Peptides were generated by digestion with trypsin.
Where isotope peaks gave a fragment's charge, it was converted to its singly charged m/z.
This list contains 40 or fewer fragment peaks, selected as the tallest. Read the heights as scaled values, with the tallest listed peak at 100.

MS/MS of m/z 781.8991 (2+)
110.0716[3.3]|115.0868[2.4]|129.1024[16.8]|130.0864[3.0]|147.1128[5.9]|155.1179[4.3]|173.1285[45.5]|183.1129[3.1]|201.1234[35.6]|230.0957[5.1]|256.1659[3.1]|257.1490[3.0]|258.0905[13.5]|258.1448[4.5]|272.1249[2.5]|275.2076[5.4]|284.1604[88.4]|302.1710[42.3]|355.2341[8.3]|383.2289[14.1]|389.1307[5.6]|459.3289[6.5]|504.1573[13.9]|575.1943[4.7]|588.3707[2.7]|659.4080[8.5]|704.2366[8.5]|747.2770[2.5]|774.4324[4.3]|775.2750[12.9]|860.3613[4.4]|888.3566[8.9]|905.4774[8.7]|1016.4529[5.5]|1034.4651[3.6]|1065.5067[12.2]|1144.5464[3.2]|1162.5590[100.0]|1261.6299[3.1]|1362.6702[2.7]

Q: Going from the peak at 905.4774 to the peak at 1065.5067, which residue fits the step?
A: The gap comes to 160.0293. The residue that fits is cysteine (C) with carbamidomethylation, residue mass 160.0306.

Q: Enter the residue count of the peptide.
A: 14 amino acid residues.

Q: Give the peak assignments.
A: y1 = 147.1128; y2 = 275.2076; y4 = 459.3289; y5 = 588.3707; y6 = 659.4080; y7 = 774.4324; y8 = 905.4774; y9 = 1065.5067; y10 = 1162.5590; y11 = 1261.6299; y12 = 1362.6702; b2 = 201.1234; b3 = 302.1710; y1-H2O = 129.1024; y1-NH3 = 130.0864; y10-H2O = 1144.5464; b2-H2O = 183.1129; b3-H2O = 284.1604; b4-H2O = 383.2289; a2 = 173.1285; int PC(+57.02)-CO = 230.0957; int PC(+57.02) = 258.0905; int AEA = 272.1249; int PC(+57.02)M = 389.1307; int PC(+57.02)MD = 504.1573; int PC(+57.02)MDA = 575.1943; int PC(+57.02)MDAE = 704.2366

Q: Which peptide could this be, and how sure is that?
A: SLTVPC(+57.02)MDAEALKK
How sure: 99%
Other contenders: n/a

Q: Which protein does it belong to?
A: Large ribosomal subunit protein uL1 (RpL10A, Q963B6, Spodoptera frugiperda), residues 79 to 92 (other genes whose proteins hold it: 2).

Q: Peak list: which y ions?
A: y1, y2, y4, y5, y6, y7, y8, y9, y10, y11 and y12.

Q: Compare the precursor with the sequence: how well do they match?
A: m/z calculated: 781.8995. Resulting error: -0.5 ppm.